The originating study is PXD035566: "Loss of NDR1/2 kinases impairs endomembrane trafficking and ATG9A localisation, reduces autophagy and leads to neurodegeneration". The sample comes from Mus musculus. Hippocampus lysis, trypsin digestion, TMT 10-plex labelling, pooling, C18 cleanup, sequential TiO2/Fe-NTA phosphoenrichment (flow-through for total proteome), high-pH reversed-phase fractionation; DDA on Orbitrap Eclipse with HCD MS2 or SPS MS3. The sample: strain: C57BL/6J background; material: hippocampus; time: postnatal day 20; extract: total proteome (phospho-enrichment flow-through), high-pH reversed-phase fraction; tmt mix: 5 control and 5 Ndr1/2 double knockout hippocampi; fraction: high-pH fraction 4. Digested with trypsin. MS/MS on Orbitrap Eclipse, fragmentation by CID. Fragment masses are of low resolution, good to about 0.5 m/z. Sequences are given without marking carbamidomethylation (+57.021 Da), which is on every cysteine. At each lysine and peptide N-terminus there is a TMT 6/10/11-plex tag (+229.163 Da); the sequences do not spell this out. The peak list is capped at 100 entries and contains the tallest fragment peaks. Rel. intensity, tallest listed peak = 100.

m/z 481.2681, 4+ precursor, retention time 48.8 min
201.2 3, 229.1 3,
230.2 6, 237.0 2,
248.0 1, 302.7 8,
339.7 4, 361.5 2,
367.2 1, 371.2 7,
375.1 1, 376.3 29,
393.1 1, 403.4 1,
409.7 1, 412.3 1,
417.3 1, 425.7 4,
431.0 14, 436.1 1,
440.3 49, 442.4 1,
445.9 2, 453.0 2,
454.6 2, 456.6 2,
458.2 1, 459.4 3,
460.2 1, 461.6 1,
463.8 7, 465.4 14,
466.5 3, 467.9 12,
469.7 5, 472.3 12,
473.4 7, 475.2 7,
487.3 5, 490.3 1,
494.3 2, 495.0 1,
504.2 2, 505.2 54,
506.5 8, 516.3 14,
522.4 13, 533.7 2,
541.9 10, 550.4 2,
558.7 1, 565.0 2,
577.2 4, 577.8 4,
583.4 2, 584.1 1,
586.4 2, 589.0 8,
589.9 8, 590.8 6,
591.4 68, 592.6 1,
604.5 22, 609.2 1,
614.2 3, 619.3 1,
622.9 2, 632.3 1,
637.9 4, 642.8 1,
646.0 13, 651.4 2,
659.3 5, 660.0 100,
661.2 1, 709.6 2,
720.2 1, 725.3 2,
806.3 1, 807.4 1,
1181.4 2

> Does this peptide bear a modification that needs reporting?
No modifications to list.

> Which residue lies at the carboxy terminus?
Lysine (K)

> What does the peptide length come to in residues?
It has 11 residues.

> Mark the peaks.
y3^2 (302.7); b3^2 (339.7); y4^2 (371.2); y1 (376.3); b8^3 (440.3); b5-18^2 (459.4); y2-18 (487.3); y2 (505.2); b10^3 (516.3); b2 (522.4); b6^2 (541.9); b7^2 (591.4); y3 (604.5); b8^2 (660.0); b9^2 (709.6)

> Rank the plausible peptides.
{"YERQEFVHVEK": "almost certain, 99%"}

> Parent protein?
ArfGAP with dual PH domains 1 (Adap1, E9PY16), residues 113 to 123.